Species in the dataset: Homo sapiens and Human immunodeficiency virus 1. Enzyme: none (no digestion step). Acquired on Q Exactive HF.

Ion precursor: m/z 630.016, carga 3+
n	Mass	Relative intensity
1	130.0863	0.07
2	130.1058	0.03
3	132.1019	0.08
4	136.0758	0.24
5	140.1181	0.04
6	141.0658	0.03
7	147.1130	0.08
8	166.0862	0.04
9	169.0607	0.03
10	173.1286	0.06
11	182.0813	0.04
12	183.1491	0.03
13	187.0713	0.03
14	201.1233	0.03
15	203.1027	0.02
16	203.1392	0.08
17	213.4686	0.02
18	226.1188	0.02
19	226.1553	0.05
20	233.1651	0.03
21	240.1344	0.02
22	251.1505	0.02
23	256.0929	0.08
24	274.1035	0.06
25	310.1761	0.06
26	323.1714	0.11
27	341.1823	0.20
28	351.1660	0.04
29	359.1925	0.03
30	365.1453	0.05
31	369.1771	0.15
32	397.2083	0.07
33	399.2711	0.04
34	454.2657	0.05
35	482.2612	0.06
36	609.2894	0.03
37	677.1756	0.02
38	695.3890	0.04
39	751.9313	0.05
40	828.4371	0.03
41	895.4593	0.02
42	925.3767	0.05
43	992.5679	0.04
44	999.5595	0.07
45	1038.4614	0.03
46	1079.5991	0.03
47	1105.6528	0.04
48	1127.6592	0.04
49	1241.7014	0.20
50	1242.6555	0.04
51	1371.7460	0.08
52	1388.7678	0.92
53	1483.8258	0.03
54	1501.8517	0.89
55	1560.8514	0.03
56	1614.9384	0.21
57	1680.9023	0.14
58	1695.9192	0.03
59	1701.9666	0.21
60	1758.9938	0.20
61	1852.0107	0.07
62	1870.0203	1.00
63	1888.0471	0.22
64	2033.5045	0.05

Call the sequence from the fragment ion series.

The precursor at m/z 630.016 with charge 3+ has a neutral mass of 1887.026 Da.

y ladder (C-terminus first), start = water + proton (19.018):
y1 147.1130: +128.0952 = K
y2 310.1761: +163.0631 = Y
y3 397.2083: +87.0322 = S
y ion 999.5595: +602.3512 = an unread stretch
y ion 1127.6592: +128.0997 = K
y ion 1241.7014: +114.0422 = N
y ion 1388.7678: +147.0664 = F
y ion 1501.8517: +113.0839 = L/I
y ion 1614.9384: +113.0867 = L/I
y ion 1701.9666: +87.0282 = S
y ion 1758.9938: +57.0272 = G
From the final y ion to the full peptide (MH+): 129.04 = E

Here is the b series, read from the N-terminus and starting from a proton (1.007):
b ion 187.0713: +186.0640 = maybe W, or A + D, or E + G; order not shown
b ion 274.1035: +87.0322 = S

Combined: EGSLLFNK{602.3512}SYK. These steps give only the mass of each gap. L stands for leucine or isoleucine, which have the same mass.

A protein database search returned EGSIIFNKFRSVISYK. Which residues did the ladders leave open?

- FRSVI: calculated 602.354, observed 602.3512
The whole peptide comes to 1887.025 Da, against 1887.026 measured.

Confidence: near certain
Peak labels:
* 130.0863 = y1-NH3
* 136.0758 = imm Y
* 147.1130 = y1
* 169.0607 = b2-H2O
* 173.1286 = internal-SI-CO
* 187.0713 = b2
* 201.1233 = internal-SI
* 256.0929 = b3-H2O
* 274.1035 = b3
* 310.1761 = y2
* 369.1771 = b4-H2O
* 397.2083 = y3
* 482.2612 = b5-H2O
* 999.5595 = y8
* 1127.6592 = y9
* 1241.7014 = y10
* 1371.7460 = y11-NH3
* 1388.7678 = y11
* 1501.8517 = y12
* 1560.8514 = b14-H2O
* 1614.9384 = y13
* 1701.9666 = y14
* 1758.9938 = y15